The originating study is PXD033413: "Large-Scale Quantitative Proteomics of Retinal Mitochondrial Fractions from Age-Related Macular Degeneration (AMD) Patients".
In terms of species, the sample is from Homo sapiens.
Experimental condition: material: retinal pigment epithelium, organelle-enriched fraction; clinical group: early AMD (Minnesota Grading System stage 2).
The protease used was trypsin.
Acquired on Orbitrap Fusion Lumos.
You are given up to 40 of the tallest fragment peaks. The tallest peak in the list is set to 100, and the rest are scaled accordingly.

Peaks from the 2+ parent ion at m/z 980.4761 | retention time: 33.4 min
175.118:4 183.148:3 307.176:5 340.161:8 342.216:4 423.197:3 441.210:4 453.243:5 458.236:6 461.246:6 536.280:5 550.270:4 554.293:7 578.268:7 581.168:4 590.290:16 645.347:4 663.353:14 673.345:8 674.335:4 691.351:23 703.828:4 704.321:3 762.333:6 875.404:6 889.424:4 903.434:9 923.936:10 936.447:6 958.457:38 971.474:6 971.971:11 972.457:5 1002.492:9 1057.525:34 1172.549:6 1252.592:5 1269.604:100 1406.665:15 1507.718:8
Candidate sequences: {"LPNQTHPDVPVGDESQAR": "very high, 99%"}
Matched intensity: 91%
Measured neutral mass: 1958.938 Da
Fragment annotation:
1269.604 y12
958.457 y9
1057.525 y10
691.351 b6
590.290 y5
1406.665 y13
663.353 a6
971.971 precursor-NH3++
923.936 y17++
1002.492 b9
903.434 b8
1507.718 y14
673.345 b6-H2O
340.161 int PNQ
578.268 y11-NH3++
554.293 b5
461.246 y4
1172.549 y11
762.333 y7
971.474 precursor-H2O++
875.404 y16++
453.243 b4
1252.592 y12-NH3
536.280 b5-H2O
307.176 b3-H2O
175.118 y1
441.210 int PNQT
550.270 b10++
674.335 b6-NH3
703.828 y13++
183.148 a2